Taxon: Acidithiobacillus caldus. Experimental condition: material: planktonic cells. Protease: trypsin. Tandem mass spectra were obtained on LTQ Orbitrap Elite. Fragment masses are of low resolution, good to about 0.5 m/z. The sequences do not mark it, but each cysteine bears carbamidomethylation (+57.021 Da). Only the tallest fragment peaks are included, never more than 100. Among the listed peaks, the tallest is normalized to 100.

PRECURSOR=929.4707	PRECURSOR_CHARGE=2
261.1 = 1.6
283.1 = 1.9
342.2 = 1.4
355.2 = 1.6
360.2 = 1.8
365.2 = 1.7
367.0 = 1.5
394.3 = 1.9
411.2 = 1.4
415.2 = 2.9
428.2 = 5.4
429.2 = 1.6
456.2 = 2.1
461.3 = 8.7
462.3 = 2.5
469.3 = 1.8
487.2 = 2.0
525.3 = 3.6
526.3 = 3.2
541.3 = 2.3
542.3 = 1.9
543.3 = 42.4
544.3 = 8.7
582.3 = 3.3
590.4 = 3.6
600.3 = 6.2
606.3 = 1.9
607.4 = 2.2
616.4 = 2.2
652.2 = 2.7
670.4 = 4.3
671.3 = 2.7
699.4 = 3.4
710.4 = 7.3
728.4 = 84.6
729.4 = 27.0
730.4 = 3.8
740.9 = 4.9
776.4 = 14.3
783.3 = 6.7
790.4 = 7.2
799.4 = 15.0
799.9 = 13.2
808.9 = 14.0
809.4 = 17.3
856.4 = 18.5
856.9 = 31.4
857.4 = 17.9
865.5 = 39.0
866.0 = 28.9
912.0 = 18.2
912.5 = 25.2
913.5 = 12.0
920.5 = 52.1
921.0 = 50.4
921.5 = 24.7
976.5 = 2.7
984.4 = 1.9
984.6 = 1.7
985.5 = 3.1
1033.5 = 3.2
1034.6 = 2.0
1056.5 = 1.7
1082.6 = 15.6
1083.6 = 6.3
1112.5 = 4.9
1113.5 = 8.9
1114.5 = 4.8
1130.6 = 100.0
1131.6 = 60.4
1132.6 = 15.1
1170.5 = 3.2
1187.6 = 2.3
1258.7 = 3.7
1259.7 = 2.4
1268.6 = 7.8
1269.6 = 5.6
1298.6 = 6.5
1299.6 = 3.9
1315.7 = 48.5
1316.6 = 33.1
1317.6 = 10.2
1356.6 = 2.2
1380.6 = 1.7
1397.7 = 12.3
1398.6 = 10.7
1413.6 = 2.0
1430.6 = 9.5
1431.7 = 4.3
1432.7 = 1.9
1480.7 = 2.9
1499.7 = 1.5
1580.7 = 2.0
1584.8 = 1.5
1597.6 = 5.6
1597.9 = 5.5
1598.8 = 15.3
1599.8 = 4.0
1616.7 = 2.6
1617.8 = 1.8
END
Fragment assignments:
  461.3 y4
  590.4 y5
  776.4 y6
  976.5 y8
  1033.5 y9
  1130.6 y10
  1258.7 y11
  1315.7 y12
  1430.6 y13
  1616.7 y15
  808.9 y15(2+)
  428.2 b4
  543.3 b5
  600.3 b6
  728.4 b7
  1082.6 b11
  1268.6 b12
  1397.7 b13
  1597.9 b15
  799.4 b15(2+)
  342.2 y3-H2O
  1112.5 y10-H2O
  1113.5 y10-NH3
  1298.6 y12-NH3
  1413.6 y13-NH3
  1598.8 y15-H2O
  411.2 b4-NH3
  525.3 b5-H2O
  582.3 b6-H2O
  710.4 b7-H2O
  1480.7 b14-H2O
  856.4 b16(2+) or y16-H2O(2+)
  865.5 y16(2+) or b9-NH3
  920.5 parent-H2O(2+)
  429.2 b4+i
  462.3 y4+i
  544.3 b5+i
  729.4 b7+i
  1034.6 y9+i
  1083.6 b11+i
  1114.5 y10-NH3+i
  1131.6 y10+i
  1259.7 y11+i
  1269.6 b12+i
  1299.6 y12-NH3+i
  1316.6 y12+i
  1398.6 b13+i
  1431.7 y13+i
  1617.8 y15+i
Top candidate: KLGEDGKPGAEWETVNK
Probability correct: 99%
PTMs: none
Chemical formula: C81H128N22O28
Precursor error: +0.0 ppm
Matched intensity: 67%
Cleavages seen: 11 of 16
Species: Acidithiobacillus caldus
Neutral mass: 1856.927 Da
Order not shown by the fragments: K1-L2, G3-E4, A10-E11, T14-V15, N16-K17